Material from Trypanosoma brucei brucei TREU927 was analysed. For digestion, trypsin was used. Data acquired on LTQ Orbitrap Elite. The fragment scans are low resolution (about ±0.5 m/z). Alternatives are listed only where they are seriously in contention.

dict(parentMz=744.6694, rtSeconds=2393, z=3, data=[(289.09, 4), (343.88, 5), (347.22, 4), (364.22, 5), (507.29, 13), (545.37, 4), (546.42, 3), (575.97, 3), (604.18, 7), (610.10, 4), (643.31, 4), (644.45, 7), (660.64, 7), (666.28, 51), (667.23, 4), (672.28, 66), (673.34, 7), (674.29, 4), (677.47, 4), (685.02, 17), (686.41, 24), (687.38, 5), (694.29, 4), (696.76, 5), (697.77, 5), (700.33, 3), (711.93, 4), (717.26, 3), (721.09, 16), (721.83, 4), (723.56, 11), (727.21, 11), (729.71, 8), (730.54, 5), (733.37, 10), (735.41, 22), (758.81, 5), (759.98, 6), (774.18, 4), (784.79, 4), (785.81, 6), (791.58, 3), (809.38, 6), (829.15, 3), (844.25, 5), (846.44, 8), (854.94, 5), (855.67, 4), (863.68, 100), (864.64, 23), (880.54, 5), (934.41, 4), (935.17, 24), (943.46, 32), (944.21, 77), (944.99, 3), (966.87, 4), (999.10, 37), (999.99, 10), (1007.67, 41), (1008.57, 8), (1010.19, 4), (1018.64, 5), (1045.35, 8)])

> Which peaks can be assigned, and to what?
686.41: y6
846.44: y7
863.68: y15^2
943.46: y16^2
1007.67: y17^2
672.28: y17^3
721.09: y18^3
347.22: b3
507.29: b4
700.33: b6-NH3
685.02: y12^2 or b12-H2O^2
687.38: y6 13C

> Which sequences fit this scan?
AFQC[Carbamidomethyl]PIFHVNGDC[Carbamidomethyl]PEDVAR 99%

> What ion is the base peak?
That's y15^2 at m/z 863.68, in other words the last 15 residues (PIFHVNGDCPEDVAR), charge 2+.